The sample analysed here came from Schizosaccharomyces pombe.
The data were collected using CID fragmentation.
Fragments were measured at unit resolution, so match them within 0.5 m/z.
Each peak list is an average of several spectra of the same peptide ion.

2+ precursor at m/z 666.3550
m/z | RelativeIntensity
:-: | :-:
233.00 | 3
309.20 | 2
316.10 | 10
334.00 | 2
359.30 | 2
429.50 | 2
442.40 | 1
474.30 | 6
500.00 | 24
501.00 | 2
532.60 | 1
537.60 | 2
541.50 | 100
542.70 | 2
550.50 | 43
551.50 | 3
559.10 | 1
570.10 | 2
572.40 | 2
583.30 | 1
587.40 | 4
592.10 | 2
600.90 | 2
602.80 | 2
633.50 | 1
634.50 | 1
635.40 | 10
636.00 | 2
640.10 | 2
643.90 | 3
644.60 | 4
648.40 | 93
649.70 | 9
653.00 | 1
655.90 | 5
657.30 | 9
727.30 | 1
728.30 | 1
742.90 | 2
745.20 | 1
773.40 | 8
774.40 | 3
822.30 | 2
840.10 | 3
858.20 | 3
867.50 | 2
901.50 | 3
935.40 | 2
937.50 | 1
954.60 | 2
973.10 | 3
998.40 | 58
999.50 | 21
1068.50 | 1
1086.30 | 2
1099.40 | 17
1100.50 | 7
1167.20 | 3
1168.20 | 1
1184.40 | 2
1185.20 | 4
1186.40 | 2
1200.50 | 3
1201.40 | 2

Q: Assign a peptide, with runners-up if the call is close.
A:
1) MTTPQWIDIVK | near certain

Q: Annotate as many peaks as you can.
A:
y9-H2O²⁺	541.50
y8	998.40
y9²⁺	550.50
y8²⁺	500.00
y8 13C	999.50
y9	1099.40
b3-H2O	316.10
precursor-H2O²⁺	657.30
y6	773.40
y9 13C	1100.50
y4	474.30
y5	587.40
y6 13C	774.40
y10	1200.50
b7	858.20
b2	233.00
y7	901.50
b9	1086.30
y5-NH3	570.10
y3	359.30
y10²⁺	600.90
y10 13C	1201.40

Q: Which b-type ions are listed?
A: b2, b7 and b9.

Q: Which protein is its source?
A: Small ribosomal subunit protein eS19A (rps1901, P58234), residues 28 to 38; it is shared, with other genes numbering 1.